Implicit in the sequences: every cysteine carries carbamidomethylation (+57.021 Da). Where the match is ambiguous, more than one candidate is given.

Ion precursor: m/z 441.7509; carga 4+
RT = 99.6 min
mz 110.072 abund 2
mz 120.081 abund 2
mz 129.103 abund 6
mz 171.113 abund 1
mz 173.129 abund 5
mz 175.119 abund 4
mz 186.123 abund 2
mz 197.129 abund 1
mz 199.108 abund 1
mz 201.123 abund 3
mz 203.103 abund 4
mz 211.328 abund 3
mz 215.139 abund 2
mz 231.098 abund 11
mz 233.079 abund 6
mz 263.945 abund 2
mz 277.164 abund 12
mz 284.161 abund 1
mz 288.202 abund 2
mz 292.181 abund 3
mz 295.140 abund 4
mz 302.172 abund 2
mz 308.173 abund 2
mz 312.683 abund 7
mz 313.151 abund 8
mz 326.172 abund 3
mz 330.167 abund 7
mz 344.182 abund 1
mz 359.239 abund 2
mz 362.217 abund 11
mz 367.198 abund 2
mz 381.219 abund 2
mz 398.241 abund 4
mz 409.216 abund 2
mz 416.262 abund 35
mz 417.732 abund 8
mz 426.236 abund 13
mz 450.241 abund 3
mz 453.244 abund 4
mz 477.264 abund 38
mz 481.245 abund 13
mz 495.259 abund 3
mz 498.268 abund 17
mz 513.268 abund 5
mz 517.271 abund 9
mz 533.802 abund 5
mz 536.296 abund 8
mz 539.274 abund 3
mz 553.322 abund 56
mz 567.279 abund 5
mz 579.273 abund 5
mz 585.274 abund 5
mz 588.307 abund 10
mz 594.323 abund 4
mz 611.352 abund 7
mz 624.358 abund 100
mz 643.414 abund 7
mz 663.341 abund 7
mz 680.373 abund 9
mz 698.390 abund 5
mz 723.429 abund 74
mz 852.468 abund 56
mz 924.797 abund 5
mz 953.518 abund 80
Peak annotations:
110.072,immonium H
171.113,VA internal
173.129,LS-CO internal
175.119,y1
186.123,b2
197.129,IT-H2O internal
199.108,PT internal
201.123,LS internal
203.103,TE-CO internal
215.139,IT internal
231.098,TE internal
277.164,y5(2+)
284.161,SIT-H2O internal
295.140,PTN-H2O internal
302.172,SIT internal
308.173,VAH internal
312.683,y6(2+)
313.151,PTN internal
326.172,ITE-H2O internal
330.167,TEV internal
344.182,ITE internal
359.239,y3
362.217,y7(2+)
367.198,b4-NH3
416.262,y4
417.732,y8-H2O(2+)
426.236,PTNL internal
450.241,b13(3+)
477.264,y9(2+)
481.245,b5-NH3
498.268,b5
513.268,PTNLS internal
533.802,y10(2+)
536.296,y5-NH3
553.322,y5
594.323,b6-NH3
611.352,b6
624.358,y6
680.373,b7-H2O
698.390,b7
723.429,y7
852.468,y8
953.518,y9
Peptide: GKPTNLSITEVAHGLAR
Estimated confidence: 98%
Other possibilities: -
Mods: none; Calculated monoisotopic mass: 1762.9690 Da; Precursor mass error: +3.1 ppm; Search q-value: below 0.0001; Observed mass: 1762.974 Da; Order taken from the database: G1-K2, P3-N5, L15-A16

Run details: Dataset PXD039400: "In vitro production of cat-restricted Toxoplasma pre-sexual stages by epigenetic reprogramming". Organisms in this study: Homo sapiens and Toxoplasma gondii RH. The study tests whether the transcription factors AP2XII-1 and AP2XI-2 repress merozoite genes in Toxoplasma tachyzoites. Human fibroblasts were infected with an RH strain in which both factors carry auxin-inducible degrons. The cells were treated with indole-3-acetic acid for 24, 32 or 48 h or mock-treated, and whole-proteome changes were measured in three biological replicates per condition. The sample: strain: RH AP2XII-1 mAID / AP2XI-2 mAID; material: infected human foreskin fibroblast cells; genotype: AP2XII-1 and AP2XI-2 conditional double knockdown (auxin-inducible degron); treatment: indole-3-acetic acid (AP2 depletion); time: 48 h; medium: DMEM with 10% fetal bovine serum. The proteins were cleaved with trypsin. The instrument in this experiment was Q Exactive HF.